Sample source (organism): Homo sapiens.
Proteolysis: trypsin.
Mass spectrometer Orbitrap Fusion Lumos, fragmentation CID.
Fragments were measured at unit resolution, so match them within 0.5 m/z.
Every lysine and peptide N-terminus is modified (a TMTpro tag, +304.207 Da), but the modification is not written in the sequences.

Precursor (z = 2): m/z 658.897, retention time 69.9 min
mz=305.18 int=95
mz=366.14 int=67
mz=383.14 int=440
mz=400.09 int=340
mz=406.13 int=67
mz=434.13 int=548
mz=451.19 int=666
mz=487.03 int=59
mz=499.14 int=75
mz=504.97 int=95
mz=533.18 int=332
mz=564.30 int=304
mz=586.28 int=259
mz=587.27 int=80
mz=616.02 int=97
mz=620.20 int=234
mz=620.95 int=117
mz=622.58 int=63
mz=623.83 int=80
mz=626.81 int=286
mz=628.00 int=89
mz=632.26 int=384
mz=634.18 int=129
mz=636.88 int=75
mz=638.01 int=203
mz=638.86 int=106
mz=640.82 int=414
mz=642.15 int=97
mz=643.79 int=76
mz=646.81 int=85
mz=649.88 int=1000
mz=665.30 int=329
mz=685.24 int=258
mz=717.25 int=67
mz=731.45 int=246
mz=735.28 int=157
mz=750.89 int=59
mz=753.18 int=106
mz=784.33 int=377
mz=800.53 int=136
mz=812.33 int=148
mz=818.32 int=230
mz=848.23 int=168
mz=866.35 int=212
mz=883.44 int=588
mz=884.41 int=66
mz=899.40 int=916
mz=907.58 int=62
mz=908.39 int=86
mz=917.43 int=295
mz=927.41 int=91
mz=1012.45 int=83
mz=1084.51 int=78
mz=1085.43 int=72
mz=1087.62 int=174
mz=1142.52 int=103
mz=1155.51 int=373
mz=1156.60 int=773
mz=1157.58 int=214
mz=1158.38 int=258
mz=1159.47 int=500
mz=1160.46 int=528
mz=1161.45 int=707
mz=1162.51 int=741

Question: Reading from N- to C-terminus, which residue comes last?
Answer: Arginine, symbol R.

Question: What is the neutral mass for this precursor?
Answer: 1315.779 Da, calculated as (m/z − 1.00728) × 2.

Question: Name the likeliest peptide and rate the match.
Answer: EVVVSVPQR
Confidence: 99%

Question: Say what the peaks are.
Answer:
- 400.09: y(3)
- 499.14: y(4)
- 586.28: y(5)
- 685.24: y(6)
- 784.33: y(7)
- 883.44: y(8)
- 434.13: b(1)
- 533.18: b(2)
- 632.26: b(3)
- 731.45: b(4)
- 818.32: b(5)
- 917.43: b(6)
- 1142.52: b(8)
- 866.35: y(8)-NH3
- 899.40: b(6)-H2O
- 406.13: a(1)
- 649.88: precursor-H2O^2+
- 587.27: y(5) isotope
- 884.41: y(8) isotope

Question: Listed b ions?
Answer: b1, b2, b3, b4, b5, b6 and b8.

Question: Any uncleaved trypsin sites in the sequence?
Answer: Zero missed sites.

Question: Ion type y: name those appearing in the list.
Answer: y3, y4, y5, y6, y7 and y8.

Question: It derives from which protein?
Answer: Nuclear pore membrane glycoprotein 210 (NUP210, Q8TEM1), residues 1548 to 1556.